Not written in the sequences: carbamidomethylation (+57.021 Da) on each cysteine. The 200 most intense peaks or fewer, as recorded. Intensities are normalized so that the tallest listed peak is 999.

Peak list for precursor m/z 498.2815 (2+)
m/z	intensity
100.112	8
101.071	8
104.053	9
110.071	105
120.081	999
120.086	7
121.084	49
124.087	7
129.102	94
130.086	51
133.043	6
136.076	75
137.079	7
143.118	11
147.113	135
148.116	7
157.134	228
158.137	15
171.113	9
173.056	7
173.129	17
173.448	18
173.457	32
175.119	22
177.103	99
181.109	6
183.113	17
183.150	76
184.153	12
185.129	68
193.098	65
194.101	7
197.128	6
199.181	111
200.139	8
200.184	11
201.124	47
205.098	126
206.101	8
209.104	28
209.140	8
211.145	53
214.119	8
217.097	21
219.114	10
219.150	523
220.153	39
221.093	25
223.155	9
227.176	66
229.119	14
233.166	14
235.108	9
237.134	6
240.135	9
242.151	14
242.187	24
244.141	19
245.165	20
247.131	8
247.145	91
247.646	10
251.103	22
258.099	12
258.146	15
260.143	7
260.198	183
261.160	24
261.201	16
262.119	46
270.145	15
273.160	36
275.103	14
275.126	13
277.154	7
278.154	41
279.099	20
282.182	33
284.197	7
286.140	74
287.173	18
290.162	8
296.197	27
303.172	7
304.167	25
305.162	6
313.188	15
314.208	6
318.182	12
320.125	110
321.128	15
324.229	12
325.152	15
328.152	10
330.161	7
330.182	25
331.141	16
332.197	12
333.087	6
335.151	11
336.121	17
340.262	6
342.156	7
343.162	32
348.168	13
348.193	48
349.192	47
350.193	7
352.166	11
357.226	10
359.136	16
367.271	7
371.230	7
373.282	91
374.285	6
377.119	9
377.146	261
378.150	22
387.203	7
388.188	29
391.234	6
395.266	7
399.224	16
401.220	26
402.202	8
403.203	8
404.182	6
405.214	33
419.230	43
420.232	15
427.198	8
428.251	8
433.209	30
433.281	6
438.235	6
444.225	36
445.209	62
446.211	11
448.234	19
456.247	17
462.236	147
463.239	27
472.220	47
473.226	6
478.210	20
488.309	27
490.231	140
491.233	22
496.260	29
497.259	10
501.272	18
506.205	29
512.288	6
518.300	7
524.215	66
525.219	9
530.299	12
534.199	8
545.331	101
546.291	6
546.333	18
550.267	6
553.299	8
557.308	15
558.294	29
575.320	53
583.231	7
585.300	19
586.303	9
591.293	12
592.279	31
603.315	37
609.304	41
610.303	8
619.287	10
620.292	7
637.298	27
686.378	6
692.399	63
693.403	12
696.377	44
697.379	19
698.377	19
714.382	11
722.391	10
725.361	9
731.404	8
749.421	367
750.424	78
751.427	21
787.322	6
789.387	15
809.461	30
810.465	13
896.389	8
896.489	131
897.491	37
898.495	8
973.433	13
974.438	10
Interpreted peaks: y1 = 147.113 | y2 = 260.198 | y3 = 373.282 | y4 = 488.309 | y5 = 545.331 | y6 = 692.399 | y7 = 749.421 | y8 = 896.489 | b2 = 247.145 | b3 = 304.167 | y1-H2O = 129.102 | y1-NH3 = 130.086 | y2-H2O = 242.187 | y7-H2O = 731.404 | a2 = 219.150 | internal GD = 173.056 | internal FG-CO = 177.103 | internal IL-CO = 199.181 | internal DI-CO = 201.124 | internal FG = 205.098 | internal IL = 227.176 | internal DI = 229.119 | internal GFG = 262.119 | internal GDI = 286.140 | internal FGD = 320.125 | internal FGF = 352.166 | internal GFGD = 377.146 | internal GDIL = 399.224 | internal FGDI = 433.209 | Imm-F = 120.081 | Imm-F 13C = 121.084 | y1 13C = 148.116 | internal IL-CO 13C = 200.184 | internal FG 13C = 206.101 | a2 13C = 220.153 | y2 13C = 261.201 | internal FGD 13C = 321.128 | y3 13C = 374.285 | internal GFGD 13C = 378.150 | y5 13C = 546.333 | y6 13C = 693.403 | y7 13C = 750.424 | y7 13C2 = 751.427 | y8 13C = 897.491 | y8 13C2 = 898.495
Interpretation: VFGFGDILK
Reliability: 0.99
Alternatives: none
Calculated monoisotopic mass: 994.5488 Da; Mass error: -0.3 ppm; Intensity explained: 56%; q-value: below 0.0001; Protein match: GTP cyclohydrolase 1 (folE, D5RE07); Residues: 100-108; Neutral mass: 994.548 Da; Order not shown by the fragments: none

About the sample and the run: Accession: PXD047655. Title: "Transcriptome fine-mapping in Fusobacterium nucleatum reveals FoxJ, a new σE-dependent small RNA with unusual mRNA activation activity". This sample is of Fusobacterium nucleatum subsp. nucleatum ATCC 23726 origin. Recorded for this sample: strain: ATCC 23726; material: cells; genome: NZ_CP028109.1. Digestion was done with trypsin. Fragmentation was carried out by HCD, with Orbitrap Fusion as the instrument.